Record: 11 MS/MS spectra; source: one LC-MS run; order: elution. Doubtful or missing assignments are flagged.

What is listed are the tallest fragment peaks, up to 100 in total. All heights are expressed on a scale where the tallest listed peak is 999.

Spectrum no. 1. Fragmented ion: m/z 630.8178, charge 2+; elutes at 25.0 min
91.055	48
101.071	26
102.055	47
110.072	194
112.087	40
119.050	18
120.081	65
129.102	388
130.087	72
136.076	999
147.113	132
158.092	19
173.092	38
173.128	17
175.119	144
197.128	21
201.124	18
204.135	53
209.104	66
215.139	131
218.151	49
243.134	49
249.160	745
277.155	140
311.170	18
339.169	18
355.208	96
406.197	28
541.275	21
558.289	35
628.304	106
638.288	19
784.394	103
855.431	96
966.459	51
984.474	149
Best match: YIEAGVSE[Carbamidomethyl]HAK
Est. probability: 0.75
Not ruled out: other, probability 0.25
Fragment ions: 136.076: Imm-Y, 249.160: a(2), 129.102: y(1)-H2O, 110.072: Imm-H, 984.474: y(9), 277.155: b(2), 147.113: y(1), 215.139: int(IE-CO), 628.304: y(5), 784.394: y(7), 855.431: y(8), 355.208: y(3), 130.087: y(1)-NH3, 209.104: int(HA), 966.459: y(9)-H2O, 218.151: y(2), 243.134: int(IE), 102.055: Imm-E, 406.197: b(3), 541.275: y(4), 201.124: y(2)-NH3

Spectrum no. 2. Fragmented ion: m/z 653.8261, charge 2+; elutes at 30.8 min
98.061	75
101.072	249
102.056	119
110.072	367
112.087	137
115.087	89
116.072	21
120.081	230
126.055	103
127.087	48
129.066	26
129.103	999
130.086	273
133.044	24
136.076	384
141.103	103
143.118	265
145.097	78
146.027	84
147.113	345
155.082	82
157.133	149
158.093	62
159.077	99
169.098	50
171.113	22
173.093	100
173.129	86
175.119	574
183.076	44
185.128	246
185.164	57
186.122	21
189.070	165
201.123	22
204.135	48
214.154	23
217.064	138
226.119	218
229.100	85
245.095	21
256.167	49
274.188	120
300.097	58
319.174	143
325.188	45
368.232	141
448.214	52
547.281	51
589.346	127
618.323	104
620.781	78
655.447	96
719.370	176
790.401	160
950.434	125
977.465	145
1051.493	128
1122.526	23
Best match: LAATC[Carbamidomethyl]ATAVE[Carbamidomethyl]SR
Est. probability: 0.50
Not ruled out: other, probability 0.50
Fragment ions: 175.119: y(1), 185.128: b(2), 719.370: y(6), 790.401: y(7), 157.133: a(2), 112.087: Imm-R-NH3, 1051.493: y(9), 950.434: y(8), 618.323: y(5), 158.093: y(1)-NH3, 448.214: y(3), 547.281: y(4), 256.167: b(3), 133.044: Imm-C(cam), 1122.526: y(10)

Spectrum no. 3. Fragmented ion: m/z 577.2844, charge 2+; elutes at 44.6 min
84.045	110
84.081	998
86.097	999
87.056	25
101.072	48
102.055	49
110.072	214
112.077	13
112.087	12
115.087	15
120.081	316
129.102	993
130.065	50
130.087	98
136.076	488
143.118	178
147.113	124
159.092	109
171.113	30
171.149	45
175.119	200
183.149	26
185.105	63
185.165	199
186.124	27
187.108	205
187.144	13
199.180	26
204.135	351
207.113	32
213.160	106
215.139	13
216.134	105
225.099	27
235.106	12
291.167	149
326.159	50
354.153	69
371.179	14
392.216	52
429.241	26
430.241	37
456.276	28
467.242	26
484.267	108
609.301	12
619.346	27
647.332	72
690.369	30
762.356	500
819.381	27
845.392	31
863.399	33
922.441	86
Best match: QRQAYDTSGK
Est. probability: 0.99
Not ruled out: n/a
Chemical formula: C47H76N16O18
Precursor mass error: +1.6 ppm
Intensity explained: 58%
Backbone bonds with an ion: 7 of 9
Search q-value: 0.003
Taxon: Arabidopsis thaliana
Cleavage: one end was not made by the enzyme
Fragment ions: 84.081: Imm-K-NH3, 129.102: y(1)-H2O, 762.356: b(6), 136.076: Imm-Y, 204.135: y(2), 187.108: y(2)-NH3, 291.167: y(3), 147.113: y(1), 84.045: Imm-Q-NH3, 484.267: b(4), 130.087: y(1)-NH3, 647.332: b(5), 392.216: y(4), 101.072: a(1), 863.399: b(7), 845.392: b(7)-H2O, 186.124: y(2)-H2O, 467.242: b(4)-NH3, 371.179: y(7)++, 112.087: Imm-R-NH3

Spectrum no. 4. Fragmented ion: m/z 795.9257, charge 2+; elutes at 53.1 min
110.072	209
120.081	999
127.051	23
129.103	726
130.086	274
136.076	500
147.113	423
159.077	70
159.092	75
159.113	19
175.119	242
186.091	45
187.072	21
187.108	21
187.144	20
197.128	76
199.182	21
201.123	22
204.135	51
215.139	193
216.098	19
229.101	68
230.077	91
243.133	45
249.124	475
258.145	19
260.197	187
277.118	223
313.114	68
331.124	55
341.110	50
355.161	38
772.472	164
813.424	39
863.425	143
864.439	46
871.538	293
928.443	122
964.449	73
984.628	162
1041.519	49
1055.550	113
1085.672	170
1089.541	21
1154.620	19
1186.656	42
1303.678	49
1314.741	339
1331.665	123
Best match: FEGD[Carbamidomethyl]TLVNRIELK
Est. probability: 0.75
Not ruled out: other, probability 0.25
Fragment ions: 120.081: Imm-F, 129.103: y(1)-H2O, 249.124: a(2), 147.113: y(1), 1314.741: y(11), 871.538: y(7), 130.086: y(1)-NH3, 277.118: b(2), 215.139: int(TL), 260.197: y(2), 1085.672: y(9), 772.472: y(6), 984.628: y(8), 1331.665: b(11), 230.077: int(GD[Carbamidomethyl]), 197.128: int(TL-H2O), 159.077: int(EG-CO), 313.114: int(GD[Carbamidomethyl]T-H2O), 331.124: int(GD[Carbamidomethyl]T), 243.133: int(IE), 1089.541: b(9), 187.072: int(EG), 187.144: int(TL-CO)

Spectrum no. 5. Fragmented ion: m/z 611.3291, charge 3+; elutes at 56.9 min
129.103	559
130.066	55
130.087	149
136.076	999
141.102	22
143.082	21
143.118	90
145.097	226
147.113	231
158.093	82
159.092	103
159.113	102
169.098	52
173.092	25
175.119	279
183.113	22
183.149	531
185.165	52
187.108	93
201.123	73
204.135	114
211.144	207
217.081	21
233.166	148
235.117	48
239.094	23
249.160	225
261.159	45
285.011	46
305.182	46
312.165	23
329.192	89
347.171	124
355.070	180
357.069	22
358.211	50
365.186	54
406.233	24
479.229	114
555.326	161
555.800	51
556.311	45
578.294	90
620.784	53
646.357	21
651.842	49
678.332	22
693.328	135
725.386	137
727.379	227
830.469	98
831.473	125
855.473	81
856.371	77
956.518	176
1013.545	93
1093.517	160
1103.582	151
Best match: TAPIFAQFTKD[Carbamidomethyl]PSVPR
Est. probability: 0.70
Not ruled out: other, probability 0.30
Fragment ions: 175.119: y(1), 727.379: y(6), 145.097: a(2), 956.518: y(8), 555.326: y(5), 1103.582: y(9), 725.386: y(12)++, 347.171: int(FAQ), 158.093: y(1)-NH3, 855.473: y(7), 358.211: int(PIF), 651.842: y(11)++, 173.092: b(2)

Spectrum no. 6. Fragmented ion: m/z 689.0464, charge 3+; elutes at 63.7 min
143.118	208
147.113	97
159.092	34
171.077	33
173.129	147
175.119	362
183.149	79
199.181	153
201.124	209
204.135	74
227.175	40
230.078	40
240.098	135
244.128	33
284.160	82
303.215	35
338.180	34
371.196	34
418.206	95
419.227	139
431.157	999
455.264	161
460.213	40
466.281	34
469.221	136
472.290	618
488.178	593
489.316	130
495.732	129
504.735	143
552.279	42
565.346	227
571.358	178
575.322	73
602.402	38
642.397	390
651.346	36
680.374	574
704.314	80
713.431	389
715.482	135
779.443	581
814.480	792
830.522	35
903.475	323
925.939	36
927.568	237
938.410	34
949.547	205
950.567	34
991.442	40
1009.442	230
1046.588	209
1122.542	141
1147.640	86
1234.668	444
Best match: LSTSIASGISTSEDLLSVRK with an M+1 precursor
Est. probability: 0.99
Not ruled out: n/a
Chemical formula: C87H154N24O33
Intensity explained: 21%
Backbone bonds with an ion: 9 of 19
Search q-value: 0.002
Taxon: Arabidopsis thaliana
Fragment ions: 472.290: y(4)-NH3, 1234.668: y(11), 201.124: b(2), 1046.588: y(9), 173.129: a(2), 715.482: y(6), 489.316: y(4), 147.113: y(1), 1147.640: y(10), 284.160: b(3)-H2O, 602.402: y(5), 303.215: y(2), 371.196: b(4)-H2O

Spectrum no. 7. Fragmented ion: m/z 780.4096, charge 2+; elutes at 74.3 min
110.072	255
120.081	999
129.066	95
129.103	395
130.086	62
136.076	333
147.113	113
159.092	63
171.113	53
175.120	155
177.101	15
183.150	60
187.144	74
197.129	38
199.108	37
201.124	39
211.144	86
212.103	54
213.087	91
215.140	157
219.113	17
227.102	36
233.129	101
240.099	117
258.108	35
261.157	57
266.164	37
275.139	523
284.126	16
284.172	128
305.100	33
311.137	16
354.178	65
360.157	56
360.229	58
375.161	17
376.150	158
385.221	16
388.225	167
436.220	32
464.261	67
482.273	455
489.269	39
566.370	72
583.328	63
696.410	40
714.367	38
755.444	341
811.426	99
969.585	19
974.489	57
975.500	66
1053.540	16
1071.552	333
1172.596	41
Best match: [Formyl]-VFLTPYDLTPTHK
Est. probability: 0.85
Not ruled out: other, probability 0.15
Chemical formula: C74H110N16O21
Precursor mass error: +1.0 ppm
Intensity explained: 74%
Backbone bonds with an ion: 11 of 12
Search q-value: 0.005
Taxon: Arabidopsis thaliana
Fragment ions: 120.081: Imm-F, 275.139: b(2), 482.273: y(4), 129.103: y(1)-H2O, 136.076: Imm-Y, 1071.552: y(9), 110.072: Imm-H, 388.225: b(3), 376.150: int(PYD), 215.140: int(LT), 284.172: y(2), 147.113: y(1), 811.426: y(7), 187.144: int(LT-CO), 464.261: y(4)-H2O, 975.500: y(8) isotope, 583.328: y(5), 130.086: y(1)-NH3, 360.229: a(3), 974.489: y(8), 171.113: int(TP-CO), 1172.596: y(10), 696.410: y(6), 489.269: b(4), 197.129: int(LT-H2O), 199.108: int(TP), 266.164: y(2)-H2O, 385.221: y(3), 1053.540: y(9)-H2O

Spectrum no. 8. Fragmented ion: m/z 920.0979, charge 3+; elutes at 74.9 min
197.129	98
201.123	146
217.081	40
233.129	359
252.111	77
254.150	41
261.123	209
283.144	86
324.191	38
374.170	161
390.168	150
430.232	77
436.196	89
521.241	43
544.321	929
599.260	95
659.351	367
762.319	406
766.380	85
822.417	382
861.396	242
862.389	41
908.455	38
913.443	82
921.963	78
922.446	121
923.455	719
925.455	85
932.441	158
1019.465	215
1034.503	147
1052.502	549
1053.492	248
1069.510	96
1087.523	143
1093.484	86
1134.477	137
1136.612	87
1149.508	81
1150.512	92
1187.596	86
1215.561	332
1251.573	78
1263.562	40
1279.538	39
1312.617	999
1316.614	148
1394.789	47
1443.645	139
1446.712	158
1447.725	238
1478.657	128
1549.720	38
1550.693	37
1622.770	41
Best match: KTYPFEFSSVEMPYETYN[Deamidated]GVNVR
Est. probability: 0.99
Not ruled out: n/a
Chemical formula: C126H180N28O40S
Precursor mass error: +3.1 ppm
Intensity explained: 60%
Backbone bonds with an ion: 11 of 22
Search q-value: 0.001
Taxon: Arabidopsis thaliana
Fragment ions: 1312.617: y(11), 544.321: y(5), 923.455: y(8), 1052.502: y(9), 822.417: y(7), 659.351: y(6), 233.129: int(YP-CO), 1215.561: y(10), 261.123: int(YP), 374.170: int(PFE), 390.168: int(PYE), 1034.503: y(9)-H2O, 1087.523: b(9), 1443.645: y(12), 1069.510: b(9)-H2O, 766.380: b(6), 913.443: b(7), 521.241: int(PFEF)

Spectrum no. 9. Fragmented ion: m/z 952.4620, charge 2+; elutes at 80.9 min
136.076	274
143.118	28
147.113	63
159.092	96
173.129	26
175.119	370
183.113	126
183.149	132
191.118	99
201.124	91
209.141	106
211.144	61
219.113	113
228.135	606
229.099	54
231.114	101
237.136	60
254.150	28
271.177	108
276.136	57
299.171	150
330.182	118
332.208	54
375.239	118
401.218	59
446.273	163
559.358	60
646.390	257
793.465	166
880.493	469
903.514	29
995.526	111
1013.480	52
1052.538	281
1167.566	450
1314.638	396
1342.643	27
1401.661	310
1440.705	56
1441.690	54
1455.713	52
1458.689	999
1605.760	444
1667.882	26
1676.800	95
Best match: AGVAFGSFDD[Carbamidomethyl]SFSLASLR
Est. probability: 0.65
Not ruled out: AGVAFGSFD[Carbamidomethyl]DSFSLASLR, probability 0.05; other, probability 0.30
Fragment ions, taking the likeliest candidate: 1458.689: y(13), 228.135: b(3), 880.493: y(8), 1167.566: y(10), 1605.760: y(14), 1314.638: y(11), 175.119: y(1), 1401.661: y(12), 1052.538: y(9), 646.390: y(6), 793.465: y(7), 446.273: y(4), 299.171: b(4), 183.113: int(SL-H2O), 375.239: y(3), 219.113: int(AF), 271.177: y(2)-NH3, 191.118: int(AF-CO), 1676.800: y(15), 201.124: int(SL), 559.358: y(5), 276.136: int(AFG), 173.129: int(SL-CO)

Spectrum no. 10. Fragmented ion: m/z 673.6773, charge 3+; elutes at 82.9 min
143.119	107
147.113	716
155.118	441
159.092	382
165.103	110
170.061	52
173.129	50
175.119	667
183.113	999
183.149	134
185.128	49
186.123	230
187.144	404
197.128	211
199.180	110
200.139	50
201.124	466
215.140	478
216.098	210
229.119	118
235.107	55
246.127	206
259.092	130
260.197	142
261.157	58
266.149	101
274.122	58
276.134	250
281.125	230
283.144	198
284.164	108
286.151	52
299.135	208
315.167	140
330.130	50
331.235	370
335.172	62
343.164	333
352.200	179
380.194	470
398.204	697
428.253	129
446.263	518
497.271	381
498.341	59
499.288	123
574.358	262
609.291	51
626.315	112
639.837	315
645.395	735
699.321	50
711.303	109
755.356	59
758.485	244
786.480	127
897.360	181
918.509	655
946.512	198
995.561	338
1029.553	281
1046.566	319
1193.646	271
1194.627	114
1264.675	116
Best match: [Delta:H(2)C(2)]-VGTNVEEAFQC[Carbamidomethyl]IAKDALK
Est. probability: 0.90
Not ruled out: n/a
Precursor mass error: -2.1 ppm
Intensity explained: 64%
Backbone bonds with an ion: 16 of 17
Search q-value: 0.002
Taxon: Arabidopsis thaliana
Fragment ions: 183.113: b(2), 645.395: y(6), 147.113: y(1), 398.204: b(4), 918.509: y(8), 446.263: y(4), 380.194: b(4)-H2O, 201.124: int(VE-CO), 155.118: a(2), 497.271: b(5), 331.235: y(3), 343.164: int(NVE), 1046.566: y(9), 1193.646: y(10), 574.358: y(5), 276.134: int(FQ), 758.485: y(7), 216.098: int(TN), 246.127: int(C[Carbamidomethyl]I-CO), 260.197: y(2), 315.167: int(TNV), 259.092: int(EE), 428.253: y(4)-H2O, 229.119: int(VE), 1264.675: y(11), 626.315: b(6), 165.103: b(2)-H2O, 284.164: b(3), 266.149: b(3)-H2O, 755.356: b(7), 274.122: int(C[Carbamidomethyl]I), 609.291: b(6)-NH3, 200.139: int(AK), 330.130: int(EEA), 185.128: int(IA)

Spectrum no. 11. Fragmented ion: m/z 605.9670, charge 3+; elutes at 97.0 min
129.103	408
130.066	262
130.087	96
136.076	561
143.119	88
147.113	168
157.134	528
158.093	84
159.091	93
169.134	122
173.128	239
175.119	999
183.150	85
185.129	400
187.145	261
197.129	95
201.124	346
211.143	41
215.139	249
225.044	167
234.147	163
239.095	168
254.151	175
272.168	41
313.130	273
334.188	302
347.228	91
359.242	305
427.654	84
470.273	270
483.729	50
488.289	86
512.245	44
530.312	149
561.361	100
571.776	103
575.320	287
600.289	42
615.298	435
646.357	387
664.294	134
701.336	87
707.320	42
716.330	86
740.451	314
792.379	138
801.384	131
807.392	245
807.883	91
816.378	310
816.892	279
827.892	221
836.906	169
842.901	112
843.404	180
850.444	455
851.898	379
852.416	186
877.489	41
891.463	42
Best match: IASISDVIEGFASEALR + a potassium ion in place of a proton (+37.956 Da) (site open)
Est. probability: 0.90
Not ruled out: n/a
Fragment ions: 175.119: y(1), 157.134: a(2), 850.444: y(8), 615.298: y(11)++, 185.129: b(2), 646.357: y(6), 851.898: y(16)++, 201.124: int(SI), 816.378: y(15)++, 359.242: y(3), 575.320: y(5), 470.273: y(4)-H2O, 807.392: y(15)-H2O++, 173.128: int(SI-CO), 843.404: y(16)-NH3++, 254.151: b(3)-H2O, 664.294: y(12)-NH3++, 842.901: y(16)-H2O++, 807.883: y(15)-NH3++, 488.289: y(4), 716.330: y(13)++, 158.093: y(1)-NH3, 707.320: y(13)-H2O++, 600.289: prec-NH3+++

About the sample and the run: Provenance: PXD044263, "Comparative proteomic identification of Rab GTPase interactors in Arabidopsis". The sample was prepared from Arabidopsis thaliana. The study sought candidate interactors of post-Golgi Rab GTPases in Arabidopsis roots. GFP-tagged RAB-A5c, RAB-A2a and RAB-G3f were pulled down with anti-GFP beads from crosslinked microsomes, with untagged wild-type Col-0 plants as control, about three replicates per line. Interactor lists were ranked by comparing the proteomes. Sample details: strain: Col-0; material: roots; treatment: naphthyl acetic acid; dose: 5 µM; time: 3 days after treatment (17 days growth); medium: 0.3x Murashige and Skoog, 1% sucrose, liquid; extract: anti-GFP co-immunoprecipitation of crosslinked microsomes. The enzyme used for digestion was trypsin. The instrument was Q Exactive.